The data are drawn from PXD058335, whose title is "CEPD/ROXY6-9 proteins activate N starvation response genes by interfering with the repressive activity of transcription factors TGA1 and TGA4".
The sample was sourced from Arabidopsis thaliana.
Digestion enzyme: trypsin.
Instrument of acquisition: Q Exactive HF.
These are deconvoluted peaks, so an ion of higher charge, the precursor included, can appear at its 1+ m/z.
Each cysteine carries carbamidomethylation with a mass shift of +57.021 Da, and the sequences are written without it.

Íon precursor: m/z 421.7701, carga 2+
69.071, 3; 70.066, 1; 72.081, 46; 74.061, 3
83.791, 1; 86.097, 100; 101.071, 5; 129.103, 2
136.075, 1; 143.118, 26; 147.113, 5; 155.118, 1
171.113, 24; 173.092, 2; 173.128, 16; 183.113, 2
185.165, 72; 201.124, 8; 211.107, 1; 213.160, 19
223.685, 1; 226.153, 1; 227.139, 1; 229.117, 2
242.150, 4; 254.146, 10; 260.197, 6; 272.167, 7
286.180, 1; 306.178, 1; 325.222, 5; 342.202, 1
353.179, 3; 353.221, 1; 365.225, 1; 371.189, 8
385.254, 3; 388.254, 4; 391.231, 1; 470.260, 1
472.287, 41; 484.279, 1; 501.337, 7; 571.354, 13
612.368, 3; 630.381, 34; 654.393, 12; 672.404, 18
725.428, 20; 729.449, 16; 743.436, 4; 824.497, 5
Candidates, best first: {"IVELQLK": "99%"}
Mods: none
Elemental formula: C39H71N9O11
Precursor error: -2.0 ppm
Share of listed intensity explained: 61%
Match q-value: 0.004
Residues the ladder does not order: none
Labelled peaks: 72.081 [imm V]; 86.097 [imm L/I]; 101.071 [imm Q]; 129.103 [y1-H2O]; 147.113 [y1]; 185.165 [a2]; 201.124 [int. VE-CO]; 211.107 [int. VE-H2O]; 213.160 [b2]; 229.117 [int. VE]; 242.150 [int. LQ]; 260.197 [y2]; 342.202 [b3]; 353.179 [int. ELQ-H2O]; 365.225 [y6++]; 371.189 [int. ELQ]; 388.254 [y3]; 470.260 [int. VELQ]; 484.279 [int. ELQL]; 501.337 [y4]; 612.368 [y5-H2O]; 630.381 [y5]; 729.449 [y6]